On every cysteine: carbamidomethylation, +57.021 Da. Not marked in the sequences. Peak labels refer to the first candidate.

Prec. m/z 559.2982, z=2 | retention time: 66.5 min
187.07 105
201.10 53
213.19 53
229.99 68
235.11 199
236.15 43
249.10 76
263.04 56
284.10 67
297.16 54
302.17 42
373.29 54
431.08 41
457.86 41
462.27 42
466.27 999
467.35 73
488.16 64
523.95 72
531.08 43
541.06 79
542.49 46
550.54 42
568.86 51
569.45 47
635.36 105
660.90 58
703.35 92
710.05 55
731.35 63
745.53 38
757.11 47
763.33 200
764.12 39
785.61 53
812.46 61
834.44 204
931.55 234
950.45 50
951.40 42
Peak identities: y8++ at 466.27; y8 at 931.55; y7 at 834.44; y6 at 763.33; y5 at 635.36; b2 at 187.07; y9++ at 523.95; b3 at 284.10; y4 at 488.16; y3 at 373.29
Top candidate: ADPAQFDLLK (confidence 0.99)
PTMs: none
Calculated mass: 1116.5815 Da
Mass error: +0.3 ppm
Bond coverage: 7 of 9
Stretches of unproven order: L8-K10

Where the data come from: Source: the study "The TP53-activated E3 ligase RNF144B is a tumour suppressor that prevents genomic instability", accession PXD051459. Taxon: Mus musculus. Experimental condition: material: oncogene-expressing (E1A, HRas G12V) mouse embryonic fibroblasts; genotype: Rnf144b knockdown (shRNA); medium: DMEM with 10% FBS. Proteins were subjected to digestion with trypsin. Instrument: Orbitrap Eclipse; fragmentation: HCD. Fragment masses are of low resolution, good to about 0.5 m/z.